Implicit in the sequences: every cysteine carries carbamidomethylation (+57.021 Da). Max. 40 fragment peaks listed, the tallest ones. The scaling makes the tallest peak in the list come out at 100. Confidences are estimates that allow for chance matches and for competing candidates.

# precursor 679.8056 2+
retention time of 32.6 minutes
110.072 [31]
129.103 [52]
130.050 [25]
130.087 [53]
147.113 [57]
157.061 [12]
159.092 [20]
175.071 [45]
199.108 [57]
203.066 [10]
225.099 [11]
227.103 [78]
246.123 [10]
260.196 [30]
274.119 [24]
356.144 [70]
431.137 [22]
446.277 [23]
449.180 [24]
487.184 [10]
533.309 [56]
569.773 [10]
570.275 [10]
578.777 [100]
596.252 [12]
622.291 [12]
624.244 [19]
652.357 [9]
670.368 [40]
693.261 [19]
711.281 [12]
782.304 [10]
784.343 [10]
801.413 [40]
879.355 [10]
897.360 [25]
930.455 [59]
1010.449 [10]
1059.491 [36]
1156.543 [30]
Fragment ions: y1 +K 147.113, y2 +I 260.196, y3 +W 446.277, y4 +S 533.309, y5 +H 670.368, y6 +M 801.413, y7 +E 930.455, y8 +E 1059.491, y9 +P 1156.543, y9^2 578.777, y10^2 +S 622.291, b2 +DS 203.066, y1-18 129.103, y1-17 130.087, y5-18 652.357, y9-18^2 569.773, a2 175.071, internal PE-28 199.108, internal HS 225.099, internal PE 227.103, internal SW-28 246.123, internal SW 274.119, internal PEE 356.144, internal PEEM 487.184, internal PEEMH 624.244, internal PEEMHS 711.281, immonium H 110.072, immonium W 159.092, y9-18^2 iso1 570.275
Top candidate: DSPEEMHSWIK [confident]
Modified residues: none | Chemical formula: C59H87N15O20S | Observed mass: 1357.597 Da

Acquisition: The biological source of the sample is Homo sapiens. Fragmentation mode: HCD.